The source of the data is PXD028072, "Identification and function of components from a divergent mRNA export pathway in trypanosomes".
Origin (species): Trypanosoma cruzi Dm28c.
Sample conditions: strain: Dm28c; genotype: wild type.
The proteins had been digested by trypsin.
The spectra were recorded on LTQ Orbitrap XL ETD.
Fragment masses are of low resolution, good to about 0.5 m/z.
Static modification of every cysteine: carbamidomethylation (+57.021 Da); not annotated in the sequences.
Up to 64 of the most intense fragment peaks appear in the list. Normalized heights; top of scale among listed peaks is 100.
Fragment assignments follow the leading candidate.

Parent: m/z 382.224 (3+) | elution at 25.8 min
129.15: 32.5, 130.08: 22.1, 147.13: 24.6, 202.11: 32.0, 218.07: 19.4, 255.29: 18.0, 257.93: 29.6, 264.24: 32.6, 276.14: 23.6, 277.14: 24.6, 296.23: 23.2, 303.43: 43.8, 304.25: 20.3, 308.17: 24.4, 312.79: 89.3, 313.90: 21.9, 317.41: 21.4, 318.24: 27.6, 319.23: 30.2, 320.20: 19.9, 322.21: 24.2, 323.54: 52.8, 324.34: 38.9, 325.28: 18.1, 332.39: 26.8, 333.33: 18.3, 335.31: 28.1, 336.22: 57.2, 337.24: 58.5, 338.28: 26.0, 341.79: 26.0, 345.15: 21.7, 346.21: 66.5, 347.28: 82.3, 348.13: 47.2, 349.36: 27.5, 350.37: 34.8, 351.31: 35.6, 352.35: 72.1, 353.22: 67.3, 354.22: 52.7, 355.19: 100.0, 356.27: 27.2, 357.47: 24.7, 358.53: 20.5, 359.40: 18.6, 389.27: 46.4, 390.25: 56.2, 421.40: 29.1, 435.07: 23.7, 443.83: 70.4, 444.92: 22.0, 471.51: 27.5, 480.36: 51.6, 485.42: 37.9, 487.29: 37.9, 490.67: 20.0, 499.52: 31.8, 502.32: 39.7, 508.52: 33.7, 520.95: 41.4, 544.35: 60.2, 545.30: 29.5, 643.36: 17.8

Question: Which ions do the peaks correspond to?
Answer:
y1 +K 147.13
y2 +E 276.14
y3 +L 389.27
y4 +L 502.32
y8++ 480.36
y9++ +K 544.35
b5++ 257.93
b6 +E 643.36
b6++ 322.21
b3-H2O 296.23

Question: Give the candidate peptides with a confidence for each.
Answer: GKKAEELLEK
Estimated confidence: high, 99%